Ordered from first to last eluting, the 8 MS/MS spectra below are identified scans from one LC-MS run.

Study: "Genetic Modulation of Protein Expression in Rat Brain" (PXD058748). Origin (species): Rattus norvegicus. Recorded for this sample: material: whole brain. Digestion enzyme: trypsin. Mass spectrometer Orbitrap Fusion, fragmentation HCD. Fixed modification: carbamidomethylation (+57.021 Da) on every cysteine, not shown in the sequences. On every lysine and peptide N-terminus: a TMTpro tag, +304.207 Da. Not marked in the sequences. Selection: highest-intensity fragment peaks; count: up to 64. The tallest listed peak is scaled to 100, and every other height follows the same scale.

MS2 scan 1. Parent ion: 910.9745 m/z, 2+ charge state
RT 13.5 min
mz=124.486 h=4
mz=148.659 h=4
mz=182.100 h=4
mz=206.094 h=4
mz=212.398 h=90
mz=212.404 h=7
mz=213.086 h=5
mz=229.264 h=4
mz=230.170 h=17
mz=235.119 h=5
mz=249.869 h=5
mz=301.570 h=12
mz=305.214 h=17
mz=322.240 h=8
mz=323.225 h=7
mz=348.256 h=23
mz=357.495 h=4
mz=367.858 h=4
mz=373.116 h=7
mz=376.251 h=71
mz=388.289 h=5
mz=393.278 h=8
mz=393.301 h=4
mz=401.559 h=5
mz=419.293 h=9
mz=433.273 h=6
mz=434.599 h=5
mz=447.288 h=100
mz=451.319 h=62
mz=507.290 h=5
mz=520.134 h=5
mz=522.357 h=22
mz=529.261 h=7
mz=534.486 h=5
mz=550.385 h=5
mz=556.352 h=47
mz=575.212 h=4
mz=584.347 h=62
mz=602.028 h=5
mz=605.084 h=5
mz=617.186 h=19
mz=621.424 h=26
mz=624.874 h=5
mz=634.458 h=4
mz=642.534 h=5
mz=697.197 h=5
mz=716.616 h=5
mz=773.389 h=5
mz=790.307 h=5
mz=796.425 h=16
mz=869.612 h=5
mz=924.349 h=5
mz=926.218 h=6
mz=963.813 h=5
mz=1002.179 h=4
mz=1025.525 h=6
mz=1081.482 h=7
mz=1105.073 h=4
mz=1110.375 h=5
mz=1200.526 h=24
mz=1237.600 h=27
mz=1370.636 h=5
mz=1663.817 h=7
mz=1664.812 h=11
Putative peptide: AAHPDCEDVAK
Assignment confidence: 99%
Chemical formula: C65[13C]14H127N17[15N]4O25S
Labelled peaks:
447.288	b2
376.251	b1
584.347	b3
451.319	y1
556.352	a3
1237.600	y8
621.424	y3
1200.526	b8
348.256	a1
522.357	y2
617.186	internal-PDCED
305.214	cleaved tag
796.425	b5
419.293	a2
373.116	internal-PDC
1025.525	y6
520.134	internal-DCED
235.119	internal-HP
1370.636	b10
213.086	internal-PD

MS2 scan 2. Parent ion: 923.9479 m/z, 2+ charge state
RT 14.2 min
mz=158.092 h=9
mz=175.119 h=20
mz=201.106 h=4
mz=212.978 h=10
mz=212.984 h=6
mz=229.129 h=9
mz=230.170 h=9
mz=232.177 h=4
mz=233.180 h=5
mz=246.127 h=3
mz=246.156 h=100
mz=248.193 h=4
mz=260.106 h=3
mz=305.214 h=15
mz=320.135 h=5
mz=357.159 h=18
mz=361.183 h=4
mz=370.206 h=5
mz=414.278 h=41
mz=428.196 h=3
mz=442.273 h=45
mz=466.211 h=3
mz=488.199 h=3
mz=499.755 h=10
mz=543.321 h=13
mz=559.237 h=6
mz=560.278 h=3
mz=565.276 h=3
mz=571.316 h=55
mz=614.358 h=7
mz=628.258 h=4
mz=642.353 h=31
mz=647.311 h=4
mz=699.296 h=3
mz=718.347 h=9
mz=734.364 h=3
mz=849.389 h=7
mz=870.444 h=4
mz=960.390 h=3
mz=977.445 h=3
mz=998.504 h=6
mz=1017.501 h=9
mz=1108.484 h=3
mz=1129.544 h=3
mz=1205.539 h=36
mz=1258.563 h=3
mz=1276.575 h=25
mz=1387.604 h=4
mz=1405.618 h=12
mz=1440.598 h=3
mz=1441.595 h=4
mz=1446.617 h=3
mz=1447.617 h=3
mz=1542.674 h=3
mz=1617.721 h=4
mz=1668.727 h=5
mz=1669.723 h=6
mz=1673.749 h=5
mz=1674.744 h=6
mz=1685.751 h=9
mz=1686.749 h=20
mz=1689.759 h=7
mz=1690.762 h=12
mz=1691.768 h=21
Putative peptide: HEAPMQMASAQDAR
Assignment confidence: 99%
Chemical formula: C69[13C]7H124N22[15N]2O25S2
Labelled peaks:
246.156	y2
571.316	b2
442.273	b1
414.278	a1
1205.539	y11
642.353	b3
1276.575	y12
175.119	y1
357.159	internal-PMQ
305.214	cleaved tag
543.321	a2
1405.618	y13
718.347	y7
229.129	y2-17
158.092	y1-17
614.358	a3
849.389	y8
998.504	b6
559.237	internal-PMQMA
361.183	y3
647.311	y6
1387.604	y13-18
870.444	b5
560.278	y5
1129.544	b7
260.106	internal-MQ
428.196	internal-APMQ
488.199	internal-PMQM
977.445	y9
1258.563	y12-18
565.276	b7^2
1108.484	y10

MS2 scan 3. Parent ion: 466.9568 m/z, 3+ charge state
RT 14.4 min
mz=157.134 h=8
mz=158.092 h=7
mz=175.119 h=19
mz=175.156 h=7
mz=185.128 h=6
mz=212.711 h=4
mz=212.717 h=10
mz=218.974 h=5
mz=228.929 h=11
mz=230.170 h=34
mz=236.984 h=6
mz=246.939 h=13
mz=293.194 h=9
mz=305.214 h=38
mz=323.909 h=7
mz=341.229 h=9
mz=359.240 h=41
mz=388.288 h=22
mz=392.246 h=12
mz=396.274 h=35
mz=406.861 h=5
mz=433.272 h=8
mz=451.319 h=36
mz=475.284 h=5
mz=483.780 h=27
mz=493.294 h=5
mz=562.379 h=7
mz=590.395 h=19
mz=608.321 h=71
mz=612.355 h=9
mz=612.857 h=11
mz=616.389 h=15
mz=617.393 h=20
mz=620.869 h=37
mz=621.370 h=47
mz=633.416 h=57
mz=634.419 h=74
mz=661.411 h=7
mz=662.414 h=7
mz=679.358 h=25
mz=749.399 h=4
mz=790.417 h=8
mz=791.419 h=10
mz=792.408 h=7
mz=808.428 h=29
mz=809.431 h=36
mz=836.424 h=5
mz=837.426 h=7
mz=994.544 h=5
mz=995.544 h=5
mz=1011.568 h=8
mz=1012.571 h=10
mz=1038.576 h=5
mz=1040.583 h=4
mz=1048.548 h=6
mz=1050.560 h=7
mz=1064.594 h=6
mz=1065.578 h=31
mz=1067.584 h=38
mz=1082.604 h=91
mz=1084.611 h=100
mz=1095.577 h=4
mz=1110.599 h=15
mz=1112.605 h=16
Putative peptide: STDALRK
Assignment confidence: 95%
Chemical formula: C48[13C]14H109N13[15N]4O18
Labelled peaks:
608.321	b3
305.214	cleaved tag
451.319	y1
396.274	y4^2
679.358	b4
590.395	y2-17
392.246	b1
475.284	b2-18
493.294	b2

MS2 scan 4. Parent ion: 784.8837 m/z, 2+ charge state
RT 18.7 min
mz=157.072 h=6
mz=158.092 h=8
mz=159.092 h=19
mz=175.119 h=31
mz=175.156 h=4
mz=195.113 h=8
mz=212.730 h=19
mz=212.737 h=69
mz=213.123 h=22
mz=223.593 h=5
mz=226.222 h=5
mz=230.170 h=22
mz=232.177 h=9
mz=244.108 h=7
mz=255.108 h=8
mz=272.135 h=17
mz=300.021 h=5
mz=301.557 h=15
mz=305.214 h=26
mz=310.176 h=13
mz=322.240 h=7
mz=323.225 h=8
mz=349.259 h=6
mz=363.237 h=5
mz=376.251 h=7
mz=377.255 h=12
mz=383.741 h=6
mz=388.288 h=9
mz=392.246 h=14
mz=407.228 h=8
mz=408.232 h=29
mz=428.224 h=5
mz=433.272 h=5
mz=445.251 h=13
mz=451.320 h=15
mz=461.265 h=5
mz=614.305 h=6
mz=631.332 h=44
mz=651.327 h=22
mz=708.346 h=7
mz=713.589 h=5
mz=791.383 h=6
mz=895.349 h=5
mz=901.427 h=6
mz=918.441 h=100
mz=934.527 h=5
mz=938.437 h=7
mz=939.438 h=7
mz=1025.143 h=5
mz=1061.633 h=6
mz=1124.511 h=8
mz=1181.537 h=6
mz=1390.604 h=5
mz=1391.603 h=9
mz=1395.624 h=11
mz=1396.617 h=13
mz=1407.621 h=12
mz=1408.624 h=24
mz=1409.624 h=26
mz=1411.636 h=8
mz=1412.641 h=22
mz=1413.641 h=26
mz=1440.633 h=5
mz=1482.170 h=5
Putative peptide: SSGDGTEWGVNR
Assignment confidence: 95%
Chemical formula: C59[13C]7H102N18[15N]2O24
Labelled peaks:
918.441	y8
631.332	y5
175.119	y1
305.214	cleaved tag
651.327	b4
159.092	imm. W
272.135	y2-17
392.246	b1
445.251	y4
1124.511	b8
158.092	y1-17
939.438	b7+i
708.346	b5
938.437	b7
1181.537	b9
791.383	b6-18
614.305	y5-17
461.265	b2-18
428.224	y4-17

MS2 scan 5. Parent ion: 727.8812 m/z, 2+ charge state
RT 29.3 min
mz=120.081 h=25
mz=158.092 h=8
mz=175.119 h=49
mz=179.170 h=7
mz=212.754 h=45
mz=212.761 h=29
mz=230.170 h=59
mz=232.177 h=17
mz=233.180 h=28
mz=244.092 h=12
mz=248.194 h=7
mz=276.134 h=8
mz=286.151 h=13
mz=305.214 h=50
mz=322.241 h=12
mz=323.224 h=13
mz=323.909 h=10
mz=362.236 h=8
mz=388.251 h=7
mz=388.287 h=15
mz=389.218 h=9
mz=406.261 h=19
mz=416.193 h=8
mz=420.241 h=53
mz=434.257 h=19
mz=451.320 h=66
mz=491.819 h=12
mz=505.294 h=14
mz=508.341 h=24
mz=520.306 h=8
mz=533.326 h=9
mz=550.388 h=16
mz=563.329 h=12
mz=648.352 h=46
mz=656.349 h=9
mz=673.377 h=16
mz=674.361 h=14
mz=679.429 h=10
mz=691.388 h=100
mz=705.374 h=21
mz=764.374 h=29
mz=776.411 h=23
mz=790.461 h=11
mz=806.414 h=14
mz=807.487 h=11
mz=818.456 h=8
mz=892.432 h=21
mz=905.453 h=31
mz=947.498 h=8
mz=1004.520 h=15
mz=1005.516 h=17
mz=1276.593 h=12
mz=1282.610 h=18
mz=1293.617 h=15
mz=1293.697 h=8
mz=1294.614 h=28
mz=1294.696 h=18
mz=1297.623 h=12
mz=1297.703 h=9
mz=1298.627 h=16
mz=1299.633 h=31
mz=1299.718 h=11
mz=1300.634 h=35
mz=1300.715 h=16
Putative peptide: TNEDQLFQR
Assignment confidence: 99%
Chemical formula: C56[13C]7H100N16[15N]2O21
Labelled peaks:
691.388	y5
305.214	cleaved tag
175.119	y1
764.374	b4
120.081	imm. F
892.432	b5
406.261	b1
1005.516	b6
806.414	y6
674.361	y5-17
286.151	y2-17
563.329	y4
389.218	internal-QLF
520.306	b2
158.092	y1-17
Likely co-fragmented peptide: EAAELEGK (2+, m/z 727.92): y1 451.320, b2 505.294, y2 508.341, b4 705.374, b5 818.456, b6 947.498, b7 1004.520

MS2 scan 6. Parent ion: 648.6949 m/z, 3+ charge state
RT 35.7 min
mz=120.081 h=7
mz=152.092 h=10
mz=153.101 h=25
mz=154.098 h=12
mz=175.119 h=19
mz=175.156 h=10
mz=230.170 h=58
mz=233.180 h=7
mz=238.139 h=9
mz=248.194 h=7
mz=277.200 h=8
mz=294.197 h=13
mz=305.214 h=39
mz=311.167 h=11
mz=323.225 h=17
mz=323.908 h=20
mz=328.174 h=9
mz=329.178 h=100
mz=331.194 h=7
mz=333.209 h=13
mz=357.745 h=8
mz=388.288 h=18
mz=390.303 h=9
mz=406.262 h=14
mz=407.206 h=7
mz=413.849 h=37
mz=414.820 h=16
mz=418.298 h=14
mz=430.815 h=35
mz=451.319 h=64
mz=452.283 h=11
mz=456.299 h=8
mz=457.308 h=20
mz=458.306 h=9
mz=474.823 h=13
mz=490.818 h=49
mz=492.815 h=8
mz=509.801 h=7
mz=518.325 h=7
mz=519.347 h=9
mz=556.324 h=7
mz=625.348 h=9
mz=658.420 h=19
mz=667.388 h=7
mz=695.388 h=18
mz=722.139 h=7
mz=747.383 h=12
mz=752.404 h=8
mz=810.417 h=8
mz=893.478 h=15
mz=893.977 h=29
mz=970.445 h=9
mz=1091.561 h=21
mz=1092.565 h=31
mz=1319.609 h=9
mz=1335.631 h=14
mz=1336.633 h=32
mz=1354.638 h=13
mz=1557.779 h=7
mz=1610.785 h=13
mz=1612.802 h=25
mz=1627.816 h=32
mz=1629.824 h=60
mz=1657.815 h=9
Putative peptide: TLRISVCDEDK
Assignment confidence: 85%
Other possibilities: other [15%]
Chemical formula: C70[13C]14H144N18[15N]4O27S
Labelled peaks:
451.319	y1
305.214	cleaved tag
658.420	b3-17
695.388	y3
406.262	b1
747.383	b10^2
625.348	b8^2
970.445	y5
519.347	b2
810.417	y4

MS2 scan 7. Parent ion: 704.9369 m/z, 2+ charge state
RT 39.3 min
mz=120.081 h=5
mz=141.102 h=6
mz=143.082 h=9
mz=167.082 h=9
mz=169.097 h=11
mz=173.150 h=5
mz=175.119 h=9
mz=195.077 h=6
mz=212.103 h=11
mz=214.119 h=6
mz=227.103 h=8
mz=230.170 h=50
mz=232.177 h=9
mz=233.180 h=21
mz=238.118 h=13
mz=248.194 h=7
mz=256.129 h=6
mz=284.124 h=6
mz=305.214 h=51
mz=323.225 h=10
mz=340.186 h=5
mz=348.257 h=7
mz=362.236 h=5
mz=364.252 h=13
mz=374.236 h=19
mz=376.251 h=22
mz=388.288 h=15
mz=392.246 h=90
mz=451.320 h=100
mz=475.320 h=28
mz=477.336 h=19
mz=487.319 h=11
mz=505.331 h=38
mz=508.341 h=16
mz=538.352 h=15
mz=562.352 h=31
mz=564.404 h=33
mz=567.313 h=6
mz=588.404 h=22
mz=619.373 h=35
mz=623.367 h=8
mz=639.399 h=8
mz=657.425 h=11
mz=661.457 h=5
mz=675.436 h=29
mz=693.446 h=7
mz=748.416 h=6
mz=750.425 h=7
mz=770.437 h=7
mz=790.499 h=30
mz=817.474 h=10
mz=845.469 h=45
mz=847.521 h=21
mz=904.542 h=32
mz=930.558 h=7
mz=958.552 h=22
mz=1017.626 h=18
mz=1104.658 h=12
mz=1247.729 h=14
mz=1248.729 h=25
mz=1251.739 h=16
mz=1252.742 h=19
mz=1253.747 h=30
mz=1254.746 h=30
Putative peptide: SIGGPELK
Assignment confidence: 99%
Chemical formula: C51[13C]14H111N11[15N]4O18
Labelled peaks:
451.320	y1
392.246	b1
305.214	cleaved tag
845.469	b6
505.331	b2
619.373	b4
564.404	y2
904.542	y6
562.352	b3
790.499	y4
675.436	y3-18
958.552	b7
847.521	y5
477.336	a2
1017.626	y7
364.252	a1
487.319	b2-18
212.103	internal-GGP
817.474	a6
227.103	internal-PE
930.558	a7
693.446	y3
284.124	internal-GPE
340.186	internal-PEL

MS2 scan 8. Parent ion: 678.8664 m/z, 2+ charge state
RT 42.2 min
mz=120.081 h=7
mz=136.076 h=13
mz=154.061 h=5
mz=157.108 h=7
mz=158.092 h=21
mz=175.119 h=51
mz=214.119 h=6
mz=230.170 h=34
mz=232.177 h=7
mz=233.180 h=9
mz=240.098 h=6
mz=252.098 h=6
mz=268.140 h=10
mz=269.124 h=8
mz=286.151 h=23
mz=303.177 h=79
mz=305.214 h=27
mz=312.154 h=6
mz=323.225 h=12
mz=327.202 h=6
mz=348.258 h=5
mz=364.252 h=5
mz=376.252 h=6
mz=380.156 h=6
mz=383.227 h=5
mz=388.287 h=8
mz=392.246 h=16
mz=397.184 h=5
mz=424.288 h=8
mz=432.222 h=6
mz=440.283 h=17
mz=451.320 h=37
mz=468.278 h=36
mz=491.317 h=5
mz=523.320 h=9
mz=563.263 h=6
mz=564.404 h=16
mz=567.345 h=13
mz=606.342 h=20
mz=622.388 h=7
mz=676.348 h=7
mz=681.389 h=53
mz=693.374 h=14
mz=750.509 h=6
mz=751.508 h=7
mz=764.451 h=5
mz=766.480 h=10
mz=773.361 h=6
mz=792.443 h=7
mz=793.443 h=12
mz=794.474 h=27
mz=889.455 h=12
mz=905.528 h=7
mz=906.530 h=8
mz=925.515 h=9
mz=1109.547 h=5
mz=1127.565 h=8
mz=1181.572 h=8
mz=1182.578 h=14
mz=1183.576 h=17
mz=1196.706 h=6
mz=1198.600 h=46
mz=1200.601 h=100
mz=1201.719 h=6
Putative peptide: YVNLMEQR
Assignment confidence: 99%
Chemical formula: C53[13C]7H98N14[15N]2O17S
Labelled peaks:
303.177	y2
681.389	b3
175.119	y1
468.278	b1
305.214	cleaved tag
794.474	b4
286.151	y2-17
158.092	y1-17
440.283	a1
136.076	imm. Y
567.345	b2
889.455	y7
766.480	a4
925.515	b5
676.348	y5
157.108	y1-18
773.361	y6-17
327.202	internal-VNL
432.222	y3
563.263	y4